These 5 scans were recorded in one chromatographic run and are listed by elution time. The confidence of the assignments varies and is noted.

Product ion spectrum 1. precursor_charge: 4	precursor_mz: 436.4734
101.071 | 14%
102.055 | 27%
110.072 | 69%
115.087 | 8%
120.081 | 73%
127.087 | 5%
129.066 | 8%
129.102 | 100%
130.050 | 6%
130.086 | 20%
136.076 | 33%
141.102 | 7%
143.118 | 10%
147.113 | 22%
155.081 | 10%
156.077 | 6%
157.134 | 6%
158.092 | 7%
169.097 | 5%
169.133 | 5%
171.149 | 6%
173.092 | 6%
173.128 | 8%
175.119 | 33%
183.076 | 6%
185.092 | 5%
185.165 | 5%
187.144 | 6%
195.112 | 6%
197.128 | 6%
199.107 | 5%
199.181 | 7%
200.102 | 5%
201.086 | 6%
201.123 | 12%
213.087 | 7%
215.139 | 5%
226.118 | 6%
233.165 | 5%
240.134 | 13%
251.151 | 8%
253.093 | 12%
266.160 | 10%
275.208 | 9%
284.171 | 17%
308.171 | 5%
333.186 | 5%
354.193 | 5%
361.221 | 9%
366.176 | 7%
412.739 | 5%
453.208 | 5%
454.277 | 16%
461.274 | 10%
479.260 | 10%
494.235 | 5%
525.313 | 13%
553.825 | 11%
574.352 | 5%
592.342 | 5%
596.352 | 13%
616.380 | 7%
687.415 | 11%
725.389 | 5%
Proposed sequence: M[Oxidation]TEEKLAQAEAAGLHK
Assignment confidence: 90%
Assigned peaks: y1-H2O = 129.102 | immonium H = 110.072 | immonium E = 102.055 | y1 = 147.113 | y1-NH3 = 130.086 | y2 = 284.171 | y4 = 454.277 | immonium Q = 101.071 | y6 = 596.352 | y5 = 525.313 | y2-H2O = 266.160 | GLH internal = 308.171 | AAG internal = 200.102 | y7-H2O++ = 354.193 | b2-CH4SO = 185.092 | y7 = 725.389

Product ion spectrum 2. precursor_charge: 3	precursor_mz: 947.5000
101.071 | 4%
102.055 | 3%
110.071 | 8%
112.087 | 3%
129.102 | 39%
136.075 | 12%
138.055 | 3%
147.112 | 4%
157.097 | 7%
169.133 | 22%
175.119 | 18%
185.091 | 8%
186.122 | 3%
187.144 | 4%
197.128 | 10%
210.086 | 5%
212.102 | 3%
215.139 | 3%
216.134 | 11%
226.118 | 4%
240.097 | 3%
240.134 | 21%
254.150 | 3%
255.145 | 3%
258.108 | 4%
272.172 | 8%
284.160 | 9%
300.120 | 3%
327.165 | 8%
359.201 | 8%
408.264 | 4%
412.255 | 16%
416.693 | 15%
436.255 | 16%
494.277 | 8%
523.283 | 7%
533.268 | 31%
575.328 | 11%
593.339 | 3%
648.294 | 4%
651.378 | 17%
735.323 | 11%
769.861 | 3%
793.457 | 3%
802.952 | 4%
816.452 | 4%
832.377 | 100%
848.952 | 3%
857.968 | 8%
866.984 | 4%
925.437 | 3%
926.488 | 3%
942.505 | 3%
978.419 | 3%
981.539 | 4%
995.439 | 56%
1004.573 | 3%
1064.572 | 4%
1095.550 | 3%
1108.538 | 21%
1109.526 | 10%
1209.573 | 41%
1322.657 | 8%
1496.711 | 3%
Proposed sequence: [Gln->pyro-Glu]-QKPVSKPGPNKVTSSITIYPSDSSSPR
Assignment confidence: 99%
Assigned peaks: y8 = 832.377 | y9 = 995.439 | y11 = 1209.573 | y5 = 533.268 | PV-CO internal = 169.133 | b2 = 240.134 | y10 = 1108.538 | y1 = 175.119 | b6 = 651.378 | KPVS internal = 412.255 | b4 = 436.255 | y8++ = 416.693 | immonium Y = 136.075 | SK internal = 216.134 | y7 = 735.323 | PV internal = 197.128 | PVS internal = 284.160 | b17-H2O++ = 857.968 | y3 = 359.201 | y2 = 272.172 | y12 = 1322.657 | PS internal = 185.091 | PS-CO internal = 157.097 | b5 = 523.283 | IT-CO internal = 187.144 | b17++ = 866.984 | b16++ = 816.452 | y6 = 648.294 | immonium Q = 101.071 | y21++ = 1095.550 | y14 = 1496.711 | PN internal = 212.102 | y9-NH3 = 978.419 | PSD internal = 300.120 | PGPNKV internal = 593.339 | immonium R-NH3 = 112.087 | y2-NH3 = 255.145 | IT internal = 215.139

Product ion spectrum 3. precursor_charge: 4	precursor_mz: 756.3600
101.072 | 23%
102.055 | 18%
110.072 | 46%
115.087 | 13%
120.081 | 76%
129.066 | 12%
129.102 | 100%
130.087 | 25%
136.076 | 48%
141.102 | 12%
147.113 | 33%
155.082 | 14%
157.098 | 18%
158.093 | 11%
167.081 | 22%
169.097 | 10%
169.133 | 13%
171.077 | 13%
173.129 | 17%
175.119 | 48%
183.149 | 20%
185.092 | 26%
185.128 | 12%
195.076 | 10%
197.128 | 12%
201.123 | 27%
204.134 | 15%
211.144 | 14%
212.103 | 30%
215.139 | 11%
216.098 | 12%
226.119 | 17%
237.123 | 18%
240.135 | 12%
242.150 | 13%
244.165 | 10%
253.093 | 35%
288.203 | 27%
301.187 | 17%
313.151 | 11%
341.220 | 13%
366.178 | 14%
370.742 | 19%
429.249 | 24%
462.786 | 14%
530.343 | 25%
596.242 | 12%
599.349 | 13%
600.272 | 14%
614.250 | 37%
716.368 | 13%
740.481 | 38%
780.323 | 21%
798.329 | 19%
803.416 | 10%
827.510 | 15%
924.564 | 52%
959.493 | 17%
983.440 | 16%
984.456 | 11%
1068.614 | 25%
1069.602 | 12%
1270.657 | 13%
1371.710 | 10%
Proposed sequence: [Carbamyl]-M[Oxidation]QNNSSPSISPNTSFTSDGSPSPLGGIKR
Assignment confidence: 90%
Assigned peaks: immonium F = 120.081 | y9 = 924.564 | y1 = 175.119 | y7 = 740.481 | y11 = 1068.614 | y5 = 530.343 | immonium Q = 101.072 | y7++ = 370.742 | y19++ = 959.493 | y8 = 827.510 | y9++ = 462.786 | y13 = 1270.657 | LGGI internal = 341.220 | y1-NH3 = 158.093 | PNT internal = 313.151 | y14 = 1371.710 | y16++ = 803.416

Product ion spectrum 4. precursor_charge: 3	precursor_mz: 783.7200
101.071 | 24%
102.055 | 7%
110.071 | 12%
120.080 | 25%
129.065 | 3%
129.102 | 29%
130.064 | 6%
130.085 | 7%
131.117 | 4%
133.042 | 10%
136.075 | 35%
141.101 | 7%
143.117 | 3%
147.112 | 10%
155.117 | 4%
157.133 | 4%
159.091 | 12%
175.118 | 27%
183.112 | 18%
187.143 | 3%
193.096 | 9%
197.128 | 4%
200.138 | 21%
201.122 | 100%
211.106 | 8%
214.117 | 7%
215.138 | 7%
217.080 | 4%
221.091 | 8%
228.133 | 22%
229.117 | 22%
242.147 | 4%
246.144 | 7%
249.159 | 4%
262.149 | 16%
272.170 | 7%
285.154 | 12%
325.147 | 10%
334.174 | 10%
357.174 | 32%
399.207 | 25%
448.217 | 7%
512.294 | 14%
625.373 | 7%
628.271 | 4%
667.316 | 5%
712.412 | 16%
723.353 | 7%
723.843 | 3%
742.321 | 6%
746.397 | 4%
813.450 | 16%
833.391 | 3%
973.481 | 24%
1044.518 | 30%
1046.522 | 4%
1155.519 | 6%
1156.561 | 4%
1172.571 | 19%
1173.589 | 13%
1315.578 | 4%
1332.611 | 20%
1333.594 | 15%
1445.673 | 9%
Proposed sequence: DIQVNLGYLC[Carbamidomethyl]QAC[Carbamidomethyl]TSLLHSR at M+1
Assignment confidence: 65%
Alternative assignments: DIQVN[Deamidated]LGYLC[Carbamidomethyl]QAC[Carbamidomethyl]TSLLHSR - 25%
Assigned peaks under the best match: a2 = 201.122 | immonium Y = 136.075 | b3 = 357.174 | y9 = 1044.518 | y1 = 175.118 | y3 = 399.207 | immonium Q = 101.071 | y8 = 973.481 | b2 = 229.117 | QV internal = 228.133 | QV-CO internal = 200.138 | y11 = 1332.611 | y10 = 1172.571 | y2 = 262.149 | y7 = 813.450 | y6 = 712.412 | y4 = 512.294 | NLG internal = 285.154 | immonium H = 110.071 | immonium C(cam) = 133.042 | LGY internal = 334.174 | GY-CO internal = 193.096 | y12 = 1445.673 | GY internal = 221.091 | b2-H2O = 211.106 | y12++ = 723.353 | VN internal = 214.117 | y5 = 625.373 | NLGY internal = 448.217 | y11-NH3 = 1315.578 | IQ internal = 242.147 | y14++ = 833.391

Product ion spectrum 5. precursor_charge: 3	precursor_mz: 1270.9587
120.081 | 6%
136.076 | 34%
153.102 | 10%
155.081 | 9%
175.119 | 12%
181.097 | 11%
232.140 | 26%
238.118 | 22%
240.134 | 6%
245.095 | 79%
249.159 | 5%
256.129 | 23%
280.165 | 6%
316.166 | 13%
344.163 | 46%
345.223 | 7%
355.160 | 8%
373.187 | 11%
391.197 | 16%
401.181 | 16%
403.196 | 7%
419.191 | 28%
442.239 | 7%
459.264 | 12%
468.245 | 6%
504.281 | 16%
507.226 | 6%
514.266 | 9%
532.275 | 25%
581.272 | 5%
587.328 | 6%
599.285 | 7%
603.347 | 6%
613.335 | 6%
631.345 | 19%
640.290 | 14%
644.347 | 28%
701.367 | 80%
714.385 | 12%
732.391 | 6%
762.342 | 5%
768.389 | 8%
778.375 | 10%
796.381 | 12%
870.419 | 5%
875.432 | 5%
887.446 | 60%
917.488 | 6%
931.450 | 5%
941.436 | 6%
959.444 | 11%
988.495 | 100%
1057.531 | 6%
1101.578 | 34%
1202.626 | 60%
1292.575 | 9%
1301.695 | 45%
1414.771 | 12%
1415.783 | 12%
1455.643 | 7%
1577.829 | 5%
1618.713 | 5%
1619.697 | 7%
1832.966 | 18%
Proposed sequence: QKDLGDGVYGFEYYPM[Oxidation]VPGTYIVTITWGGQNIGR
Assignment confidence: 90%
Assigned peaks: y9 = 988.495 | y7 = 701.367 | PM[Oxidation] internal = 245.095 | y11 = 1202.626 | y8 = 887.446 | PM[Oxidation]V internal = 344.163 | y12 = 1301.695 | immonium Y = 136.076 | y10 = 1101.578 | PGTY internal = 419.191 | y6 = 644.347 | y2 = 232.140 | PGTYI internal = 532.275 | PGT internal = 256.129 | PGT-H2O internal = 238.118 | PGTYIV internal = 631.345 | y17 = 1832.966 | b6-NH3 = 640.290 | b8-NH3 = 796.381 | y4 = 459.264 | y13 isotope = 1415.783 | y13 = 1414.771 | y1 = 175.119 | b9-NH3 = 959.444 | PG internal = 155.081 | b12-NH3 = 1292.575 | b3-NH3 = 355.160 | y3 = 345.223 | b13-NH3 = 1455.643 | y4-NH3 = 442.239 | PM[Oxidation]VPGT internal = 599.285 | y5 = 587.328 | YPM[Oxidation]V internal = 507.226 | b2-H2O++ = 120.081 | b4-NH3 = 468.245 | b2-NH3 = 240.134 | b14-NH3 = 1618.713 | y8-NH3 = 870.419 | y14 = 1577.829

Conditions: The sample analysed here came from Homo sapiens. Recorded for this sample: strain: HUVEC (primary human umbilical vein endothelial cells); material: endothelial cells; treatment: interleukin 1-beta; extract: nuclear protein fraction; method: label-free DDA, Q Exactive. Digestion enzyme: trypsin. Fragmented by HCD.